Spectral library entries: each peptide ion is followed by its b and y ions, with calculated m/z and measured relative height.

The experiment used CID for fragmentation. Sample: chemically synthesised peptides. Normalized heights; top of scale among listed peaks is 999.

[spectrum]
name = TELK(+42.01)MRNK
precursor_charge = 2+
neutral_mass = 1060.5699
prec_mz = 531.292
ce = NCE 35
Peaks
416.25 [999] = y6++
831.49 [440] = y6
548.30 [400] = y4
718.40 [400] = y5
231.10 [310] = b2
417.26 [170] = y3
514.29 [160] = b4
480.77 [140] = y7++
915.47 [140] = b7
801.43 [130] = b6
344.18 [60] = b3
261.16 [50] = y2
359.71 [50] = y5++
458.24 [30] = b7++
401.22 [20] = b6++
645.33 [20] = b5

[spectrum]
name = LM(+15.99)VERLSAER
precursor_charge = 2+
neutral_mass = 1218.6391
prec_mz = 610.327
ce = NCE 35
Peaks
366.21 [999] = y6++
1045.53 [900] = b9
575.31 [321] = y5
480.27 [247] = y8++
462.23 [222] = y4
731.42 [210] = y6
175.12 [173] = y1
916.49 [160] = b8
261.13 [148] = b2
845.45 [123] = b7
489.24 [111] = b4
645.34 [111] = b5
553.78 [99] = y9++
758.42 [86] = b6
375.20 [74] = y3
360.20 [62] = b3
304.16 [49] = y2
430.73 [49] = y7++
288.16 [37] = y5++
423.23 [37] = b7++
458.75 [37] = b8++
523.27 [37] = b9++
959.53 [37] = y8
323.17 [25] = b5++
860.46 [25] = y7

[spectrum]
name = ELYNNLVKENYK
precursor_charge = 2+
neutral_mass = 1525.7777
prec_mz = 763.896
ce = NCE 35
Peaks
747.37 [999] = b6
553.26 [500] = y4
642.83 [370] = y10++
634.28 [240] = b5
699.37 [240] = y11++
974.53 [210] = b8
424.22 [190] = y3
310.18 [160] = y2
1121.59 [160] = y9
520.24 [130] = b4
1007.55 [130] = y8
1380.68 [130] = b11
561.30 [110] = y9++
690.84 [110] = b11++
504.28 [100] = y8++
609.31 [90] = b10++
1103.57 [90] = b9
846.44 [80] = b7
1284.66 [80] = y10
681.36 [70] = y5
1217.62 [70] = b10
243.13 [60] = b2
487.77 [60] = b8++
552.29 [50] = b9++
390.72 [40] = y6++
406.20 [30] = b3
447.26 [30] = y7++
893.51 [30] = y7
780.43 [20] = y6

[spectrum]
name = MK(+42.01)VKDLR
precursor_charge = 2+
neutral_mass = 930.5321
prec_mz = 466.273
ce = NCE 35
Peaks
288.20 [999] = y2
644.34 [949] = b5
630.39 [90] = y5
302.15 [70] = b2
401.22 [70] = b3
175.12 [30] = y1
531.32 [30] = y4
403.23 [20] = y3
529.32 [20] = b4

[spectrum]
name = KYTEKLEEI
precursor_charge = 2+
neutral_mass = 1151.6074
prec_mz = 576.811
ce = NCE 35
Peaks
1024.52 [999] = y8
861.46 [779] = y7
511.26 [529] = b8++
892.48 [350] = b7
292.17 [200] = b2
522.26 [190] = b4
631.37 [180] = y5
650.35 [180] = b5
763.43 [180] = b6
760.41 [140] = y6
1021.52 [80] = b8
503.27 [70] = y4
261.14 [60] = y2
393.21 [60] = b3
446.74 [60] = b7++
390.19 [40] = y3
382.22 [20] = b6++
512.76 [20] = y8++

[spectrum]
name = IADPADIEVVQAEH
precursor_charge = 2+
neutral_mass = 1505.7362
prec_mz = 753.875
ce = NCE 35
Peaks
604.30 [999] = y11++
583.28 [420] = y5
811.39 [420] = y7
924.48 [350] = y8
661.81 [300] = y12++
696.36 [290] = b7
1207.60 [290] = y11
682.35 [200] = y6
697.33 [160] = y13++
484.22 [140] = y4
1039.51 [140] = y9
1023.54 [130] = b10
825.40 [100] = b8
1322.62 [100] = y12
300.16 [90] = b3
356.16 [80] = y3
468.25 [60] = b5
1151.59 [50] = b11
1110.54 [40] = y10
397.21 [30] = b4
285.12 [20] = y2
1222.63 [20] = b12
1351.67 [20] = b13

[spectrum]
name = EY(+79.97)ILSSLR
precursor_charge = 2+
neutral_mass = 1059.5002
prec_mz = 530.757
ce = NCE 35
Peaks
462.27 [999] = y4
375.24 [509] = y3
575.35 [300] = y5
688.44 [170] = y6
288.20 [120] = y2
175.12 [100] = y1
486.16 [80] = b3
886.40 [60] = b7
373.08 [50] = b2
599.25 [50] = b4
686.28 [20] = b5
466.24 [10] = y7++
931.46 [10] = y7

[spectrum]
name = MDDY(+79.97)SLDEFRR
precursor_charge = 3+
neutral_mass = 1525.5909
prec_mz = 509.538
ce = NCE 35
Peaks
698.28 [999] = y10++
640.77 [270] = y9++
583.26 [90] = y8++
247.07 [50] = b2
304.17 [50] = y4++
461.74 [40] = y7++
478.29 [30] = y3
175.12 [20] = y1
239.65 [20] = y3++
362.10 [20] = b3
418.22 [20] = y6++
607.33 [20] = y4
805.25 [20] = b6
920.27 [20] = b7
361.68 [10] = y5++
676.75 [10] = b10++

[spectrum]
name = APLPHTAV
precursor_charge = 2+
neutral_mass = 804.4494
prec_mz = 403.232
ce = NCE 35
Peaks
367.71 [999] = y7++
524.28 [470] = y5
344.69 [330] = b7++
637.37 [320] = y6
319.19 [180] = y6++
169.10 [160] = b2
282.18 [140] = b3
309.17 [120] = b6++
516.29 [90] = b5
688.38 [90] = b7
290.17 [50] = y3
427.23 [40] = y4
617.34 [40] = b6
734.42 [40] = y7
189.12 [30] = y2
118.09 [10] = y1
379.23 [10] = b4

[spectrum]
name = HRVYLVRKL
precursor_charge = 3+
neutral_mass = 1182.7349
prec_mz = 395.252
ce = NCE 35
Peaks
526.83 [999] = b8++
515.37 [682] = y4
278.65 [414] = b4++
335.20 [414] = b5++
314.73 [292] = y5++
523.85 [292] = y8++
416.30 [219] = y3
556.30 [219] = b4
628.45 [219] = y5
384.73 [195] = b6++
462.78 [195] = b7++
294.17 [146] = b2
669.38 [122] = b5
132.10 [73] = y1
147.59 [73] = b2++
197.12 [73] = b3++
258.19 [73] = y4++
260.20 [73] = y2
445.79 [73] = y7++
791.51 [49] = y6
890.58 [24] = y7

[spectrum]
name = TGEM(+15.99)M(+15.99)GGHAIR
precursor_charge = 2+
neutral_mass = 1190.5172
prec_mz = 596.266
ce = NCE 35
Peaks
452.71 [999] = y8++
610.34 [999] = y6
545.74 [833] = y10++
1017.41 [833] = b10
359.24 [666] = y3
757.38 [666] = y7
288.12 [500] = b3
496.30 [500] = y4
517.23 [500] = y9++
833.29 [500] = b8
904.33 [500] = b9
553.32 [333] = y5
175.12 [166] = y1
435.15 [166] = b4
509.21 [166] = b10++

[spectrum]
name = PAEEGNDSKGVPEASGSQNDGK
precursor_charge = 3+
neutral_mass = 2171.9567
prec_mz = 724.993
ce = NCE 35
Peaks
545.24 [999] = y11++
1084.49 [649] = b11
1089.48 [599] = y11
1002.94 [310] = y20++
792.35 [290] = y8
873.90 [280] = y18++
713.27 [270] = b7
863.39 [240] = y9
938.42 [220] = y19++
985.42 [190] = b10
542.75 [150] = b11++
705.32 [150] = y7
992.43 [100] = y10
1038.46 [100] = y21++
691.32 [90] = b14++
298.14 [80] = b3
648.29 [80] = y6
800.31 [80] = b8
427.18 [70] = b4
493.21 [60] = b10++
655.80 [60] = b13++
928.40 [60] = b9
598.25 [50] = b6
687.34 [50] = y14++
734.83 [50] = b15++
788.37 [50] = y16++
845.39 [50] = y17++
484.20 [40] = b5
623.29 [40] = y13++
433.20 [30] = y4
561.26 [30] = y5
591.28 [30] = b12++
594.78 [30] = y12++
1245.57 [30] = y13
464.70 [20] = b9++
870.89 [20] = b18++
1188.55 [20] = y12
396.68 [10] = y8++
730.85 [10] = y15++
763.34 [10] = b16++

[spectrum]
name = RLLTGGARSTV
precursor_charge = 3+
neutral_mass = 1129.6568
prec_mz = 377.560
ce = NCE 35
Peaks
507.30 [999] = b10++
324.18 [569] = y7++
295.67 [340] = y6++
484.32 [270] = b4
299.69 [220] = b6++
462.27 [190] = y4
413.26 [160] = b8++
335.21 [150] = b7++
541.35 [150] = b5
590.33 [110] = y6
383.28 [90] = b3
533.30 [90] = y5
306.17 [80] = y3
647.35 [80] = y7
118.09 [70] = y1
598.37 [70] = b6
267.16 [60] = y5++
456.77 [60] = b9++
219.13 [50] = y2
242.67 [50] = b4++
271.18 [40] = b5++
270.19 [30] = b2
431.24 [10] = y9++

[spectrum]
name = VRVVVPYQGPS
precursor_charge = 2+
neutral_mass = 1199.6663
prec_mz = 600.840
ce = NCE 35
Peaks
553.38 [999] = b5
648.30 [799] = y6
548.32 [230] = b10++
941.56 [140] = b8
454.31 [90] = b4
499.79 [80] = b9++
747.37 [80] = y7
203.10 [70] = y2
998.58 [70] = b9
813.50 [60] = b7
260.12 [40] = y3
846.44 [40] = y8
388.18 [30] = y4
471.28 [30] = b8++
551.25 [30] = y5
355.25 [20] = b3
650.43 [20] = b6
256.18 [10] = b2